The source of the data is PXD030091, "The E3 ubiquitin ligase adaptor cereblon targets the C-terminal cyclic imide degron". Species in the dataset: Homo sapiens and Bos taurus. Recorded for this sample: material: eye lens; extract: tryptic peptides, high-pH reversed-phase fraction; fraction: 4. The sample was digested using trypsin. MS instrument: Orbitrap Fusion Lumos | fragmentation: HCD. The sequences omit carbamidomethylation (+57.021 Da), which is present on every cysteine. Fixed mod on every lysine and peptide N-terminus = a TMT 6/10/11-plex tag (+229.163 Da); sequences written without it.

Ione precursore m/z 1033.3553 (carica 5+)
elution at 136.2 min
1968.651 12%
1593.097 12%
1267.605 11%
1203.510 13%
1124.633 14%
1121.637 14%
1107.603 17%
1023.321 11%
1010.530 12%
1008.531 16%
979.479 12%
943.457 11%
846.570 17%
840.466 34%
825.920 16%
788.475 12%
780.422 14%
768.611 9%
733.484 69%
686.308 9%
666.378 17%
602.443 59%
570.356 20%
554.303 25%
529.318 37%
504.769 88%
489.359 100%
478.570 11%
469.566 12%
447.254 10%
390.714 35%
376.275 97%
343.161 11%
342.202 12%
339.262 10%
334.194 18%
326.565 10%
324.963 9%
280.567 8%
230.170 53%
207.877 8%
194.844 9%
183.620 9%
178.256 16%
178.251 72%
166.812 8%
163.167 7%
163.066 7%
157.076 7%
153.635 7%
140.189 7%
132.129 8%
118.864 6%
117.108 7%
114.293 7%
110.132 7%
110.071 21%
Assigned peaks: 489.359 = y2; 376.275 = y1; 504.769 = b7^2+; 733.484 = y4; 602.443 = y3; 230.170 = tag ion; 529.318 = b3; 390.714 = b5^2+; 554.303 = b8^2+; 110.071 = imm. H; 666.378 = b4; 1107.603 = b8; 846.570 = y5; 1008.531 = b7; 780.422 = b5; 342.202 = int(VLE); 343.161 = int(NID); 447.254 = b6^2+
Peptide matches: {"LGEHNIDVLEGNEQFINAAKIITHPNFNGNTLDNDIMLIK": "90%"}
Formula: C221[13C]12H372N57[15N]3O69S | Theoretical neutral mass: 5161.7479 Da | Precursor error: -1.5 ppm | Protein: Trypsin (P00761) | Protein's organism: Sus scrofa | Observed mass: 5161.740 Da | Stretches of unproven order: L1-E3, L9-D35